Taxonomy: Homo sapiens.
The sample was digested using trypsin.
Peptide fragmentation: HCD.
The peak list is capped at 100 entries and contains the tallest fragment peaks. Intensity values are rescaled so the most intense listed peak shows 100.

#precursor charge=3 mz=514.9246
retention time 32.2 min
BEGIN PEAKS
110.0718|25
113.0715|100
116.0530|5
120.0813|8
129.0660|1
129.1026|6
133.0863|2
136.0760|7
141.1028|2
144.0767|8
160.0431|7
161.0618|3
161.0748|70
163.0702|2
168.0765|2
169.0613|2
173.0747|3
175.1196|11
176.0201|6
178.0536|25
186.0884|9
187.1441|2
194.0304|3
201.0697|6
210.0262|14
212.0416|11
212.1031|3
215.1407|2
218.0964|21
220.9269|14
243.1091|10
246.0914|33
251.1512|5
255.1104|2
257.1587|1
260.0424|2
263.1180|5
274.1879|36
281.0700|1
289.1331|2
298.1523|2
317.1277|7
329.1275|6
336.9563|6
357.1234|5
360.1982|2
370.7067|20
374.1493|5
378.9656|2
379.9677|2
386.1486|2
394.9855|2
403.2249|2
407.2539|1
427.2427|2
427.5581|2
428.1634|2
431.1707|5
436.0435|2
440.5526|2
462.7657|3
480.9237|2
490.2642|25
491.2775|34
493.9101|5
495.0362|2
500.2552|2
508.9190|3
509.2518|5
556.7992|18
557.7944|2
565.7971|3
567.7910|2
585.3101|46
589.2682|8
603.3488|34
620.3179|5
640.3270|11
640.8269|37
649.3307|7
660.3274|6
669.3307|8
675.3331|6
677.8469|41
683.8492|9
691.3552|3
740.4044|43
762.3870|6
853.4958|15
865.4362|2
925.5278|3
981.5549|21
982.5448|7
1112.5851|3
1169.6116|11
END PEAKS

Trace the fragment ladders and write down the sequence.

Precursor: m/z 514.9246; charge: 3+; neutral mass: 1541.752 Da.

y series, C-terminal end first, starting from the mass of water plus a proton (19.018):
y1 175.1196: +156.1018 = R
y2 274.1879: +99.0683 = V
y3 403.2249: +129.0370 = E
y4 490.2642: +87.0393 = S
y5 603.3488: +113.0846 = L/I
y6 740.4044: +137.0556 = H
y7 853.4958: +113.0914 = L/I
y ion 981.5549: +128.0591 = tentatively Q, or A + G, order unknown
y ion 1112.5851: +131.0302 = M
y ion 1169.6116: +57.0265 = G
Remaining mass between the last y ion and MH+: 373.15 = an unassigned stretch

b-ion series, N-terminus onward, starting at 1.007 (a proton):
b2 246.0914: +245.0841 = tentatively M + N, order unknown
b3 374.1493: +128.0579 = Q
b4 431.1707: +57.0214 = G

These steps get as far as <245.0841>QGM<128.0591>LHLSEVR, leaving the gaps open. Any L could be I.

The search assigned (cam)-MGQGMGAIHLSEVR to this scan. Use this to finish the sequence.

The gap of 245.0841 is (cam)-MG, calculated 245.083.
The gap of 128.0591 is GA, calculated 128.059.
Calculated mass 1541.744 Da; observed 1541.752 Da.

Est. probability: 0.85
Fragment annotation: 110.0718 imm(H), 129.0660 int. GA, 161.0748 a1, 175.1196 y1, 186.0884 int. GQ, 218.0964 a2, 243.1091 int. GQG, 246.0914 b2, 251.1512 int. IH, 257.1587 y2-17, 274.1879 y2, 317.1277 int. QGM, 357.1234 b3-17, 370.7067 y6^2, 374.1493 b3, 403.2249 y3, 427.2427 y7^2, 431.1707 b4, 462.7657 y8^2, 490.2642 y4, 491.2775 y9^2, 508.9190 precursor-18^3, 509.2518 precursor-17^3, 556.7992 y10^2, 585.3101 y11^2, 603.3488 y5, 640.3270 y12-18^2, 640.8269 y12-17^2, 649.3307 y12^2, 669.3307 y13-17^2, 677.8469 y13^2, 740.4044 y6, 853.4958 y7, 981.5549 y9, 1112.5851 y10, 1169.6116 y11